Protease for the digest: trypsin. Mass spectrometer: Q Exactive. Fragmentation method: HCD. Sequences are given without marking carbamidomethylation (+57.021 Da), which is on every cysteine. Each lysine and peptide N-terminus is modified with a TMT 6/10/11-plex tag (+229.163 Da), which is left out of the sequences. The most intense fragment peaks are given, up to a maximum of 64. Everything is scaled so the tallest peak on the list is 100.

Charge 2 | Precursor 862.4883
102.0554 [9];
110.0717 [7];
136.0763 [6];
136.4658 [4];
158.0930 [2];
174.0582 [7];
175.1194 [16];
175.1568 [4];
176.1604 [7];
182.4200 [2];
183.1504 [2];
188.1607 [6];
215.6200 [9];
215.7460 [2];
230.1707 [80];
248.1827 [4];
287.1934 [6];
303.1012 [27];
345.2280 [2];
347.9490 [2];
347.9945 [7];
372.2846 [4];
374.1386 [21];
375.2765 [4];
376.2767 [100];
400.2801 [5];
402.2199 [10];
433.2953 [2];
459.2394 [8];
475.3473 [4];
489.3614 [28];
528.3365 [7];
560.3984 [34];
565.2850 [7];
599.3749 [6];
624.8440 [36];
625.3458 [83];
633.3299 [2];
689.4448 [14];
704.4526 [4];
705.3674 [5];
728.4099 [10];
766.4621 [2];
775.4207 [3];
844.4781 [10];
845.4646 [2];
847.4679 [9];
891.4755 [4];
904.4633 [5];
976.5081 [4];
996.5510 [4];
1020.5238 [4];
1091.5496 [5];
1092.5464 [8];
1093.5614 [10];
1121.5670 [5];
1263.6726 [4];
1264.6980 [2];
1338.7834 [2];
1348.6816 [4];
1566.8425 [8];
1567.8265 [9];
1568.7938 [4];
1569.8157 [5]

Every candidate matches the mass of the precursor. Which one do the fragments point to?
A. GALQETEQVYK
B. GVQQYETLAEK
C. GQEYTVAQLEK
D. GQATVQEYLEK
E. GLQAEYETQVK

E: GLQAEYETQVK. Matched b and y ions: 7 for A, 4 for B, 3 for C, 3 for D and 13 for E.

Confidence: near certain, 99%
Fragment ions:
mz,ion
376.2767,y_1
230.1707,intact tag
728.4099,b_5
102.0554,immonium E
528.3365,b_3
136.0763,immonium Y
287.1934,b_1
599.3749,b_4
1121.5670,b_8
400.2801,b_2
704.4526,y_4
996.5510,y_6
1020.5238,b_7
891.4755,b_6
1348.6816,b_10
372.2846,a_2
475.3473,y_2